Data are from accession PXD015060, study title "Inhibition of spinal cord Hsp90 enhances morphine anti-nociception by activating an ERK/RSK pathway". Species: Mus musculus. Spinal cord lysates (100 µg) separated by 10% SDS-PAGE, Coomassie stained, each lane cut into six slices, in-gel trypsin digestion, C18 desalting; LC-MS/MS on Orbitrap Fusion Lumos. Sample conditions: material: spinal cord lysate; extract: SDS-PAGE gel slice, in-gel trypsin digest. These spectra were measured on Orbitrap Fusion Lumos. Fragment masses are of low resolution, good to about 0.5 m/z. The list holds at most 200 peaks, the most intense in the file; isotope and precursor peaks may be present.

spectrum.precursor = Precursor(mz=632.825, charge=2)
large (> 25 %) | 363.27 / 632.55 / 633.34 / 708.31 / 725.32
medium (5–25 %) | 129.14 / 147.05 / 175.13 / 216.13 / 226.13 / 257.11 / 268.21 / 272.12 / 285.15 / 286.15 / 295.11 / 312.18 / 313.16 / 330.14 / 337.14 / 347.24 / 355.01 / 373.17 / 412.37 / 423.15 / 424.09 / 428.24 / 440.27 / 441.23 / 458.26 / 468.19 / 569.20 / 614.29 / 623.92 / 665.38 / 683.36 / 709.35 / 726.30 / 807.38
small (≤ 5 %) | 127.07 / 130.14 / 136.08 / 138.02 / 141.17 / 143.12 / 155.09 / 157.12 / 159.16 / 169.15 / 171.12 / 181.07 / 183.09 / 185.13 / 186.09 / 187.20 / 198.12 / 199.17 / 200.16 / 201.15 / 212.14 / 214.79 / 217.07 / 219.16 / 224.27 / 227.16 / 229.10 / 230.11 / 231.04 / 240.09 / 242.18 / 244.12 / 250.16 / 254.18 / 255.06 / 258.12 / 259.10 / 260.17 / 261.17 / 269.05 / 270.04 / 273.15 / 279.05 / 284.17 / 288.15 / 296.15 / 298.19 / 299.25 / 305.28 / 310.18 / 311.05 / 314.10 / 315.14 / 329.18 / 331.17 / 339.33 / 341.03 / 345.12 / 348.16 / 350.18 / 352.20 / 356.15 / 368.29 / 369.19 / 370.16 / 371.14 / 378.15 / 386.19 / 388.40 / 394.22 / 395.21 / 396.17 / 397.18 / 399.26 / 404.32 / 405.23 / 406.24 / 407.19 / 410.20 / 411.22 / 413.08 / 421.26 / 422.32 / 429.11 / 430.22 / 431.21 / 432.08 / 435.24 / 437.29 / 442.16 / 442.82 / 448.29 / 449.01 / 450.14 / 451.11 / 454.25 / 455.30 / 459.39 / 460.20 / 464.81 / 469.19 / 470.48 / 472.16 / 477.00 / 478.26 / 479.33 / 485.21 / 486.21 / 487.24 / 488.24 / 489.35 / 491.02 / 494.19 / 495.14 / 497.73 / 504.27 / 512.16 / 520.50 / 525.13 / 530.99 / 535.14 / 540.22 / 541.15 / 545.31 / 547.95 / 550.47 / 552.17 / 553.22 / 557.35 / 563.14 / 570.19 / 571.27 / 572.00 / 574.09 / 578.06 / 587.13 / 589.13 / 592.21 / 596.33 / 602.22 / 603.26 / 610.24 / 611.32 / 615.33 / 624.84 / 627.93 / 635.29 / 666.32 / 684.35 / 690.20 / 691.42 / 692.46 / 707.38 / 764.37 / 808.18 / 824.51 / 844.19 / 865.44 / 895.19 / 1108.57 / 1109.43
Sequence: [-17.0265]-QNSQVPAERPR
How sure: 0.99
Also possible: none close
Chemical formula: C52H85N19O18
Intensity explained: 27%
Bond coverage: 8 of 10
From protein: Small ribosomal subunit protein mS29 (Dap3, Q9ER88)
Protein positions: 29-39
Organism: Mus musculus
Stretches of unproven order: Q1-N2, P6-A7
Annotated peaks: 157.12 (y1-18), 175.13 (y1), 198.12 (a2), 226.13 (b2), 254.18 (y2-18), 272.12 (y2), 285.15 (a3), 295.11 (b3-18), 313.16 (b3), 363.27 (y6^2+), 411.22 (y3-17), 423.15 (b4-18), 428.24 (y3), 429.11 (y3 13C), 441.23 (b4), 442.16 (b4 13C), 477.00 (y8^2+), 520.50 (y9^2+), 540.22 (b5), 557.35 (y4), 611.32 (y5-17), 623.92 (p-18^2+), 707.38 (y6-18), 708.31 (b7), 709.35 (b7 13C), 725.32 (y6), 726.30 (y6 13C), 824.51 (y7)